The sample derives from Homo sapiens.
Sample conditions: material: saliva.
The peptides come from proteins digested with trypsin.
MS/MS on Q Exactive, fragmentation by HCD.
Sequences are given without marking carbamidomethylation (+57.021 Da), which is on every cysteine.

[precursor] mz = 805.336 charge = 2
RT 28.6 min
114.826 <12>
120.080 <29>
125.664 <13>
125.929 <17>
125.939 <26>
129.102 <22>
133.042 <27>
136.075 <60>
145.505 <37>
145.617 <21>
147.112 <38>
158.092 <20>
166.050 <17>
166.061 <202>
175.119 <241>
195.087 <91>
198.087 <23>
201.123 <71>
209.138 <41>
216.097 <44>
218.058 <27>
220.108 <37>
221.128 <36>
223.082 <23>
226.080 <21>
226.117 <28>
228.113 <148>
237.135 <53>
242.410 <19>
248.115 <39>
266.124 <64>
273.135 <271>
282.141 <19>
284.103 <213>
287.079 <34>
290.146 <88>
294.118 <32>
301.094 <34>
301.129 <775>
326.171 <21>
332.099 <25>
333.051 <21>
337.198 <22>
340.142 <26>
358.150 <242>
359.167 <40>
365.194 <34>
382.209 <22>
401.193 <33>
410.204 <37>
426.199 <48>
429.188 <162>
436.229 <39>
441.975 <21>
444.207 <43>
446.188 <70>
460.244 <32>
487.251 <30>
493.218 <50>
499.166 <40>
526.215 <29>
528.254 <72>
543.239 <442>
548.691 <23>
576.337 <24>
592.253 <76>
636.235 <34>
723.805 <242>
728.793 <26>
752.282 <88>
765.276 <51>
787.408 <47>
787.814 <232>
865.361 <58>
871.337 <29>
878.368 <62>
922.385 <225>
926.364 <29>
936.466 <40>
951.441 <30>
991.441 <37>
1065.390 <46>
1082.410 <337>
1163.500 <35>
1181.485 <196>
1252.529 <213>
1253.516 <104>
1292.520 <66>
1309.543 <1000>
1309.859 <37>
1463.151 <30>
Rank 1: YHGAVCGLCGNMDR
Chance of being right: 99%
Alternative assignments: nothing close
Mods: only the fixed ones
Chemical formula: C64H100N22O21S3
Intensity explained: 60%
Bond coverage: 11 of 13
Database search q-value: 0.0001
Measured neutral mass: 1608.657 Da
Annotation: 133.042 [Imm-C(cam)]; 136.075 [Imm-Y]; 158.092 [y1-NH3+]; 175.119 [y1+]; 195.087 [internal-HG]; 218.058 [internal-CG]; 266.124 [internal-HGA]; 273.135 [a2+]; 290.146 [y2+]; 301.129 [b2+]; 332.099 [internal-CGN]; 340.142 [b3-H2O+]; 358.150 [b3+]; 365.194 [internal-HGAV]; 401.193 [a4+]; 429.188 [b4+]; 528.254 [b5+]; 592.253 [y5+]; 723.805 [y13++]; 752.282 [y6+]; 865.361 [y7+]; 922.385 [y8+]; 1065.390 [y9-NH3+]; 1082.410 [y9+]; 1181.485 [y10+]; 1252.529 [y11+]; 1292.520 [y12-NH3+]; 1309.543 [y12+]